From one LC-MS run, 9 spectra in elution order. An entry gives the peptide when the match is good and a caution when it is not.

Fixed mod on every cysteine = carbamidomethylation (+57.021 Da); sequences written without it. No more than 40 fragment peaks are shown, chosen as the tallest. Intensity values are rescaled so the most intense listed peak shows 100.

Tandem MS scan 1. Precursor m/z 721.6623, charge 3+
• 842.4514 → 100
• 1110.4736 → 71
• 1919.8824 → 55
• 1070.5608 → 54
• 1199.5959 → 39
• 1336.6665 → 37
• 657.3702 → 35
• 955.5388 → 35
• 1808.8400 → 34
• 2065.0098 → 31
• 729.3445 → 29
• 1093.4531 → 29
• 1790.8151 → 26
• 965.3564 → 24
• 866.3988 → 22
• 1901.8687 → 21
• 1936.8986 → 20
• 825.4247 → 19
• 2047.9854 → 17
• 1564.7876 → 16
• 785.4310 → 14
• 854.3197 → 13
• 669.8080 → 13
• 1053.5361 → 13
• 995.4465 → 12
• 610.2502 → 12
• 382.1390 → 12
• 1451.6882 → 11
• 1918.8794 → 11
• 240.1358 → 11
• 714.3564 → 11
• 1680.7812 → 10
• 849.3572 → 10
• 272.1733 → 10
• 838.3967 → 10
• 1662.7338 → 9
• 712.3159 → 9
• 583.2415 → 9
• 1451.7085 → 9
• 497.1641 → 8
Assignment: KQEDIDHEDIGQGVRES(ph)K - 0.90
Modifications: phosphorylation on S17
Molecular formula: C85H140N27O37P
Precursor mass error: +0.4 ppm
Precursor neutral mass: 2161.965 Da
Peak annotations: 729.3445 b(6), 866.3988 b(7) +H, 995.4465 b(8) +E, 1110.4736 b(9) +D, 657.3702 y(6)-H3PO4, 785.4310 y(7)-H3PO4, 842.4514 y(8)-H3PO4, 955.5388 y(9)-H3PO4, 1070.5608 y(10)-H3PO4, 1199.5959 y(11)-H3PO4, 1336.6665 y(12)-H3PO4, 1451.6882 y(13)-H3PO4, 1564.7876 y(14)-H3PO4, 1808.8400 y(16)-H3PO4, 1936.8986 y(17)-H3PO4, 240.1358 b(2)-NH3, 712.3159 b(6)-NH3, 1093.4531 b(9)-NH3, 1918.8794 b(17)-H3PO4, 382.1390 internal-DHE, 497.1641 internal-DHED

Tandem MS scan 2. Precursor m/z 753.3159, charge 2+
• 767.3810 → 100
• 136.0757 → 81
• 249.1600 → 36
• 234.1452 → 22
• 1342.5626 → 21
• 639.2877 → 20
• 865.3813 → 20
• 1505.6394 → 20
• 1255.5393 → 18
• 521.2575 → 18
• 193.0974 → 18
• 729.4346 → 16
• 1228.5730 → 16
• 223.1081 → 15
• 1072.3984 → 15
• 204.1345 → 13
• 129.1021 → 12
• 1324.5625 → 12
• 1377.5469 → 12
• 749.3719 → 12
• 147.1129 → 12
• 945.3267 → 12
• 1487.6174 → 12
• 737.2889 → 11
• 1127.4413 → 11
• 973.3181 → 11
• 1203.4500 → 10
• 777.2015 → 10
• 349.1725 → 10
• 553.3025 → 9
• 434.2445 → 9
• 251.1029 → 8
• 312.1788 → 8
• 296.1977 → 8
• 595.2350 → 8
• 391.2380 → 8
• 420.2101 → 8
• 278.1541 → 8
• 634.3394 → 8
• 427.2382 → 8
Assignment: YSGGGSDDPVVMVGK + a calcium ion in place of two protons (+37.947 Da) (site open) - 0.90
Protein: Cytosol aminopeptidase (g.14109, A0A1B6FE83)
Precursor neutral mass: 1504.617 Da
Peak annotations: 147.1129 y(1) +K, 204.1345 y(2) +G, 434.2445 y(4) +MV, 729.4346 y(7) +PVV, 1255.5393 y(13), 1342.5626 y(14) +S, 251.1029 b(2) +YS, 777.2015 b(8), 973.3181 b(10) +PV, 1072.3984 b(11) +V, 129.1021 y(1)-H2O, 865.3813 y(8)-NH3, 1324.5625 y(14)-H2O, 223.1081 a(2), 945.3267 a(10), 296.1977 internal-PVV, 427.2382 internal-PVVM, 136.0757 immonium Y

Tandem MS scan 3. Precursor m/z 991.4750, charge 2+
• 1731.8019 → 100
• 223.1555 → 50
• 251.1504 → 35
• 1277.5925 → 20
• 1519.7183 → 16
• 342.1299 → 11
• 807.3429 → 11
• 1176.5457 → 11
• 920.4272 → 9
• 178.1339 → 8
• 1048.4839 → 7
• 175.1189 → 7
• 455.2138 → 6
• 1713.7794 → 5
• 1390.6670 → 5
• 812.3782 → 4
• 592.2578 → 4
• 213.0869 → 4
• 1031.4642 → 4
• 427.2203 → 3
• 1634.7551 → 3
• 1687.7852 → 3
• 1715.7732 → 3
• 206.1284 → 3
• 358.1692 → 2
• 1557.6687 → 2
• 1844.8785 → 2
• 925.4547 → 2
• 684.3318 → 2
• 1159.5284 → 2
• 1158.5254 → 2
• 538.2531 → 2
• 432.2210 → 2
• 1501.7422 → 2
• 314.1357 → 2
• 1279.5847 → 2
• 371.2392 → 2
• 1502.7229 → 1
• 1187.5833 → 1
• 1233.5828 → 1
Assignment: HLPDEITQQISQCAADR - 0.75
Precursor neutral mass: 1980.935 Da
Peak annotations: 175.1189 y(1) +R, 432.2210 y(4) +AAD, 592.2578 y(5) +C, 807.3429 y(7) +SQ, 920.4272 y(8) +I, 1048.4839 y(9) +Q, 1176.5457 y(10) +Q, 1277.5925 y(11) +T, 1390.6670 y(12) +I, 1519.7183 y(13) +E, 1634.7551 y(14) +D, 1731.8019 y(15) +P, 1844.8785 y(16) +L, 251.1504 b(2) +HL, 1031.4642 y(9)-NH3, 1158.5254 y(10)-H2O, 1159.5284 y(10)-NH3, 1713.7794 y(15)-H2O, 223.1555 a(2), 213.0869 internal-PD, 342.1299 internal-PDE, 455.2138 internal-LPDE

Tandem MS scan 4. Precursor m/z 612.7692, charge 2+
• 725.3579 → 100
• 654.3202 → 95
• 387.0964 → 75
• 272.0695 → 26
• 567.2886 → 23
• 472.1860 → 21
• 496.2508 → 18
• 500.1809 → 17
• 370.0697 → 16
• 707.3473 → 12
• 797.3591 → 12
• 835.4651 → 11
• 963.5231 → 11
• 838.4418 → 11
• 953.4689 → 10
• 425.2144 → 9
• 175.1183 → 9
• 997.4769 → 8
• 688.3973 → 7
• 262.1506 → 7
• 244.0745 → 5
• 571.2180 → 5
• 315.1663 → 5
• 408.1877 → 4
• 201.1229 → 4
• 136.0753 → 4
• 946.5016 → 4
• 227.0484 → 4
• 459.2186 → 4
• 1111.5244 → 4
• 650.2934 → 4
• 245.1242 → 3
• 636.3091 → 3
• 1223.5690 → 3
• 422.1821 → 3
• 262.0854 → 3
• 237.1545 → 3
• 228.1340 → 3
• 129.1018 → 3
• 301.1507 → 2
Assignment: CE(-h2o)DLASAAYSR - 0.90
Modifications: dehydration on E2
Molecular formula: C50H77N15O19S
Precursor mass error: -0.2 ppm
Protein: Transferrin-like domain-containing protein (g.39936, A0A1B6FGR9)
Precursor neutral mass: 1223.524 Da
Peak annotations: 175.1183 y(1) +R, 262.1506 y(2) +S, 425.2144 y(3) +Y, 496.2508 y(4) +A, 567.2886 y(5) +A, 654.3202 y(6) +S, 725.3579 y(7) +A, 838.4418 y(8) +L, 953.4689 y(9) +D, 272.0695 b(2) +CE(-h2o), 387.0964 b(3) +D, 500.1809 b(4) +L, 571.2180 b(5) +A, 245.1242 y(2)-NH3, 408.1877 y(3)-NH3, 636.3091 y(6)-H2O, 707.3473 y(7)-H2O, 244.0745 a(2), 472.1860 a(4), 301.1507 internal-ASAA, 136.0753 immonium Y

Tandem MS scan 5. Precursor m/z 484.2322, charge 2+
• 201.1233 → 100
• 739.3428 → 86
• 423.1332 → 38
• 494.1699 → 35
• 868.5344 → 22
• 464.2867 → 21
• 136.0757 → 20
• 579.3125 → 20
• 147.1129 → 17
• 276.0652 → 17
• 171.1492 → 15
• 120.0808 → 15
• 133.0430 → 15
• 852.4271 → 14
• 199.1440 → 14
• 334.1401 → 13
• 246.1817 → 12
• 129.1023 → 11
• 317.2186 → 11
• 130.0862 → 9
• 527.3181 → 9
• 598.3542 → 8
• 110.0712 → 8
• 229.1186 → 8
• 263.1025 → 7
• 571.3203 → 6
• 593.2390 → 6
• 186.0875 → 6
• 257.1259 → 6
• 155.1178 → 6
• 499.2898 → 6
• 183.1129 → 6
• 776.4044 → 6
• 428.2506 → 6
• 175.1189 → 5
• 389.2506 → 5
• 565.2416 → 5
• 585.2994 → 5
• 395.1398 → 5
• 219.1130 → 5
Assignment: N(deam)LCDFAVK - 0.99
Modifications: deamidation on N1
Molecular formula: C42H66N10O14S
Precursor mass error: +1.8 ppm
Protein: DJ-1/PfpI domain-containing protein (g.25156, A0A1B6FG62)
Precursor neutral mass: 966.450 Da
Peak annotations: 147.1129 y(1) +K, 246.1817 y(2) +V, 317.2186 y(3) +A, 464.2867 y(4) +F, 579.3125 y(5) +D, 739.3428 y(6) +C, 852.4271 y(7) +L, 229.1186 b(2) +N(deam)L, 129.1023 y(1)-H2O, 130.0862 y(1)-NH3, 201.1233 a(2), 219.1130 internal-FA, 263.1025 internal-DF, 276.0652 internal-CD, 334.1401 internal-DFA, 423.1332 internal-CDF, 494.1699 internal-CDFA, 120.0808 immonium F, 133.0430 immonium C(cam)

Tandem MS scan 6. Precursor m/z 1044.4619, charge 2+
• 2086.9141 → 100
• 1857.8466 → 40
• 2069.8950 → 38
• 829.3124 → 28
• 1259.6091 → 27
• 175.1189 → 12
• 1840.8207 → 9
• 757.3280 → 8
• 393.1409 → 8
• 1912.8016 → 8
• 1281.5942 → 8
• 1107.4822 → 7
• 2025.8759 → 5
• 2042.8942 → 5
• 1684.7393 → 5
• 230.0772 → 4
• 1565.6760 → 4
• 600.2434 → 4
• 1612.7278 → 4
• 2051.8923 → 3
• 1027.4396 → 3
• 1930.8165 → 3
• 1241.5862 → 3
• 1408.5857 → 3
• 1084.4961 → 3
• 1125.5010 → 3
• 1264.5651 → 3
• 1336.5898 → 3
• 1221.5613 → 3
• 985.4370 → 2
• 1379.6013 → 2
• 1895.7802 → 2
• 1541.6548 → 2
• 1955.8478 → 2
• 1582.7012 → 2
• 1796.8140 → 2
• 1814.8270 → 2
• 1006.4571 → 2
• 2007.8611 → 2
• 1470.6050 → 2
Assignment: NDYIWDHVNYAGAVTGDR with a sodium ion in place of a proton (+21.982 Da) (unlocalised) - 0.40
Precursor neutral mass: 2086.909 Da
Peak annotations: 175.1189 y(1) +R, 1259.6091 y(12), 1582.7012 y(14) +WD(na), 230.0772 b(2) +ND, 393.1409 b(3) +Y, 829.3124 b(6) +IWD(na), 1470.6050 b(12), 1541.6548 b(13) +A, 1006.4571 y(10)-NH3, 1379.6013 y(13)-NH3, 1565.6760 y(14)-NH3, 1955.8478 y(17)-H2O, 1895.7802 b(17)-H2O, 600.2434 internal-YIWD(na)

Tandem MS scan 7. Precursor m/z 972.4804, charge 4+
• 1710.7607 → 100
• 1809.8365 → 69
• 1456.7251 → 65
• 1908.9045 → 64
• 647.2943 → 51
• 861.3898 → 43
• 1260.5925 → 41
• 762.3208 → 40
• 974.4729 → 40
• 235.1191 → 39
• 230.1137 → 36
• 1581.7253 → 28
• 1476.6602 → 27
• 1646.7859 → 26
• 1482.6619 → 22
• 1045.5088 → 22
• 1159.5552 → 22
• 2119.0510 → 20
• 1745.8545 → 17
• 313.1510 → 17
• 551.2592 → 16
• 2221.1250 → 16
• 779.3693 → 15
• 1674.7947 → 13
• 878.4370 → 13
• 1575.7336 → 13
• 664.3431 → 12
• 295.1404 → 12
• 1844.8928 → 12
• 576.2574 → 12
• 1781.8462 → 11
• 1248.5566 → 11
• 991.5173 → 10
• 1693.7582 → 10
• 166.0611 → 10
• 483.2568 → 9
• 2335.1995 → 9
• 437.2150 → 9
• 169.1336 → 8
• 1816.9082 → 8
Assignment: PHPWRPTM(ox)GYENVEVVPLPSQPVTNALVDAGCSPR - 0.60; or PHPW(ox)RPTMGYENVEVVPLPSQPVTNALVDAGCSPR - 0.25
The doubt is over which residue is modified.
Protein: Tektin (g.23911, A0A1B6GN08)
Precursor neutral mass: 3885.892 Da
Peak annotations, taking the likeliest candidate: 576.2574 y(5), 647.2943 y(6) +A, 762.3208 y(7) +D, 861.3898 y(8) +V, 974.4729 y(9) +L, 1045.5088 y(10) +A, 1159.5552 y(11) +N, 1260.5925 y(12) +T, 1456.7251 y(14) +PV, 235.1191 b(2) +PH, 1482.6619 b(12), 1581.7253 b(13) +V, 1710.7607 b(14) +E, 1809.8365 b(15) +V, 1908.9045 b(16) +V, 2119.0510 b(18) +PL, 1693.7582 b(14)-NH3, 1781.8462 a(15), 295.1404 internal-PSQ-H2O, 313.1510 internal-PSQ, 483.2568 internal-PVTNA

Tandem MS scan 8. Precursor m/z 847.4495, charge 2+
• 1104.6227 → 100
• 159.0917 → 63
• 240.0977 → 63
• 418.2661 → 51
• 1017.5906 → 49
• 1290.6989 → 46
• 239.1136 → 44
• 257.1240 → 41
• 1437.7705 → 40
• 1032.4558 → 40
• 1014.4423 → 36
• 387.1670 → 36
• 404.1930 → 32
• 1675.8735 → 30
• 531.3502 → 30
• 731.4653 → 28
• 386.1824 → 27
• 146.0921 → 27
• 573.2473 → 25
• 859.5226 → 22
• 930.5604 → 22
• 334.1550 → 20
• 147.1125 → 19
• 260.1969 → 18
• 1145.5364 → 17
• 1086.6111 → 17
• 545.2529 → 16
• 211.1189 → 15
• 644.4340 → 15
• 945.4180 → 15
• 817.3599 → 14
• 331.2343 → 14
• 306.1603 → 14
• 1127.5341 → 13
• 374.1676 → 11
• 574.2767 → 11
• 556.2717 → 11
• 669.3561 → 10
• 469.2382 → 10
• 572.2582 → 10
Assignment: QQFWSSAQSLLSAIK - 0.99
Modifications: none
Molecular formula: C77H120N20O23
Precursor mass error: +0.5 ppm
Precursor neutral mass: 1692.884 Da
Peak annotations: 147.1125 y(1) +K, 260.1969 y(2) +I, 331.2343 y(3) +A, 418.2661 y(4) +S, 531.3502 y(5) +L, 644.4340 y(6) +L, 731.4653 y(7) +S, 859.5226 y(8) +Q, 930.5604 y(9) +A, 1017.5906 y(10) +S, 1104.6227 y(11) +S, 1290.6989 y(12) +W, 1437.7705 y(13) +F, 257.1240 b(2) +QQ, 404.1930 b(3) +F, 1086.6111 y(11)-H2O, 239.1136 b(2)-H2O, 240.0977 b(2)-NH3, 386.1824 b(3)-H2O, 387.1670 b(3)-NH3, 572.2582 b(4)-H2O, 573.2473 b(4)-NH3, 817.3599 b(7)-H2O, 945.4180 b(8)-H2O, 1032.4558 b(9)-H2O, 1145.5364 b(10)-H2O, 306.1603 internal-FW-CO, 334.1550 internal-FW, 374.1676 internal-SSAQ, 159.0917 immonium W

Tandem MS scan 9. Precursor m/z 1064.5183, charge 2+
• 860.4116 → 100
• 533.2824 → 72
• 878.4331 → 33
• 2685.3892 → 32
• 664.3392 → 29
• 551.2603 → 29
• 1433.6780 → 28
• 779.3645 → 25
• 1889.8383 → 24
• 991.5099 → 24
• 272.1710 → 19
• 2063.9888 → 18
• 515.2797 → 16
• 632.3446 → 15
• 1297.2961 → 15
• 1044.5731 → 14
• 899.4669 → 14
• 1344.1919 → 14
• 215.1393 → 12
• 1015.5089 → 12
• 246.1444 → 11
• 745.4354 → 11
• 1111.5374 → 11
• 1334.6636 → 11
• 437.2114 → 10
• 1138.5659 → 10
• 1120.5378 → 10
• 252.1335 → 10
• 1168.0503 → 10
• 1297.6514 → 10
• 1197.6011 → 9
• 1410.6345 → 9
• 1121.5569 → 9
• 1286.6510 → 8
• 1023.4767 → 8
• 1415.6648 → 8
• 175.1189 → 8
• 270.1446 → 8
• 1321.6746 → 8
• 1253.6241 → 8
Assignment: TLIEFLGQ(deam)MAYPPDFEAGK - 0.35; or TLIEFLGQMAYPPDFEAGK via the M+1 peak - 0.25
The extra dalton could be deamidation or an isotope peak.
Precursor neutral mass: 2127.022 Da
Peak annotations, taking the likeliest candidate: 860.4116 y(8), 1023.4767 y(9) +Y, 215.1393 b(2) +TL, 533.2824 y(5)-H2O

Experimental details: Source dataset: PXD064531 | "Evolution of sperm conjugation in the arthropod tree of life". Experimental condition: organism: Cuerna striata; material: spermatostyles (pooled from several males); extract: SDS-PAGE gel slice, in-gel tryptic digest; fraction: gel slice 3. Peptides were produced with trypsin as the protease. Data were collected on Orbitrap Fusion Lumos.